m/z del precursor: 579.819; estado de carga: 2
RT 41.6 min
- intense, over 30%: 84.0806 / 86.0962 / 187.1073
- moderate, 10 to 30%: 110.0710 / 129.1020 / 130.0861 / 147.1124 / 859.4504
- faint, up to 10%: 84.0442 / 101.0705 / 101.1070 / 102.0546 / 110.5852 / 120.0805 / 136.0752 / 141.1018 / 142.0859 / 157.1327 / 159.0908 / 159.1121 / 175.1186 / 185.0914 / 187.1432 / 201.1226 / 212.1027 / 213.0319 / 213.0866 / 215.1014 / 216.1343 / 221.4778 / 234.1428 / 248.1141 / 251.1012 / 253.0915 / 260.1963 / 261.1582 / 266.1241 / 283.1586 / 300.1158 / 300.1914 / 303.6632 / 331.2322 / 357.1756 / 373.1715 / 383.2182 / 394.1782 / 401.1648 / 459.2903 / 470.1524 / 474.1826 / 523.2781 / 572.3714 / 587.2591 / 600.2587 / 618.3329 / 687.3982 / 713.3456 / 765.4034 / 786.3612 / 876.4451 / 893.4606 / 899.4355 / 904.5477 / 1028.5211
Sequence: LK[+58.0055]GDDLQAIK
Reliability: 0.75
Runners-up: none of these [0.25]
Peak annotations:
Q-NH3 immonium: 84.04
K-NH3 immonium: 84.08
L/I immonium: 86.10
Q immonium: 101.07
K immonium: 101.11
y1-H2O: 129.10
y1-NH3: 130.09
y1: 147.11
y2: 260.20
b2-NH3: 283.16
b2: 300.19
y3: 331.23
int(DLQ): 357.18
int(GDDL): 401.16
y4: 459.29
int(K[+58.0055]GDD): 474.18
y9 2+: 523.28
y5: 572.37
b5: 587.26
y6: 687.40
y8: 859.45
b8: 899.44
y9-NH3: 1028.52

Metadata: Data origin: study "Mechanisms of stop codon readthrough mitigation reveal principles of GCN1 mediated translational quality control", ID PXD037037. The study's record names Caenorhabditis elegans and Homo sapiens. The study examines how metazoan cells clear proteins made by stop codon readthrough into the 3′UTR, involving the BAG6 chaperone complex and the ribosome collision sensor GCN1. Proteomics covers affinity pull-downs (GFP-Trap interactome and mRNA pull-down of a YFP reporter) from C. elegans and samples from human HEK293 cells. Enzymatic digestion was performed using trypsin. Instrument: Q Exactive HF; fragmentation: HCD.